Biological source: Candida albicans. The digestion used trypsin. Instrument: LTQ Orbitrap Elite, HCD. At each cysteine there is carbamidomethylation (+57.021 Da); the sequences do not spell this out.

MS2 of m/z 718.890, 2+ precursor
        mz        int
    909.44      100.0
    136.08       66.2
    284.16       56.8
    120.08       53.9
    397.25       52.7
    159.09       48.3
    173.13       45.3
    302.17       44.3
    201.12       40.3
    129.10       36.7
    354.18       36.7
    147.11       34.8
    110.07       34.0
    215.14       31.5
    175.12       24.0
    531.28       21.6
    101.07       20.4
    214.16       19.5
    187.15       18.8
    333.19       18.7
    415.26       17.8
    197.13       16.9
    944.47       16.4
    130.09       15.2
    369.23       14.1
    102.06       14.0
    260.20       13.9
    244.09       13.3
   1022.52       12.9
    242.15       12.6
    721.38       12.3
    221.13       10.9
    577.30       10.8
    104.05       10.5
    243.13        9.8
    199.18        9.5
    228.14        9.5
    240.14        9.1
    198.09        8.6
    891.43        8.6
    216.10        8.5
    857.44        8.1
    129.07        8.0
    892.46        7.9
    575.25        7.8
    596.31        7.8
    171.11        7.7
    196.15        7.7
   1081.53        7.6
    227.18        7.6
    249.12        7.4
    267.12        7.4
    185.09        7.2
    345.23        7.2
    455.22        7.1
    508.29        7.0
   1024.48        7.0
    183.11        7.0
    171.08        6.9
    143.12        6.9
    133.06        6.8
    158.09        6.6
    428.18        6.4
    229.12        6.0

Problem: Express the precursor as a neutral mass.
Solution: The value is 1435.765 Da, the product of (m/z − 1.00728) and 2.

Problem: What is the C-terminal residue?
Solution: K, that is, lysine.

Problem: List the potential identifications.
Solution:
#1 SITLIPSENFTSK, 99%

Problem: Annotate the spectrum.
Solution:
147.11	y1
596.31	y5
909.44	y8
455.22	y8++
1022.52	y9
201.12	b2
302.17	b3
415.26	b4
129.10	y1-H2O
130.09	y1-NH3
891.43	y8-H2O
183.11	b2-H2O
284.16	b3-H2O
397.25	b4-H2O
173.13	a2
185.09	int PS
187.15	int IT-CO
197.13	int IT-H2O
199.18	int LI-CO
215.14	int IT
216.10	int EN-CO
221.13	int FT-CO
227.18	int LI
244.09	int EN
249.12	int FT
428.18	int PSEN
575.25	int PSENF
102.06	immonium E
120.08	immonium F

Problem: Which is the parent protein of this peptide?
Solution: Serine hydroxymethyltransferase, mitochondrial (SHM1, O13425), residues 60 to 72 (not unique: other genes encoding it, 1).

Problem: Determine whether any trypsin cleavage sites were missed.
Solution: Zero missed sites.

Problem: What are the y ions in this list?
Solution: y1, y5, y8 and y9.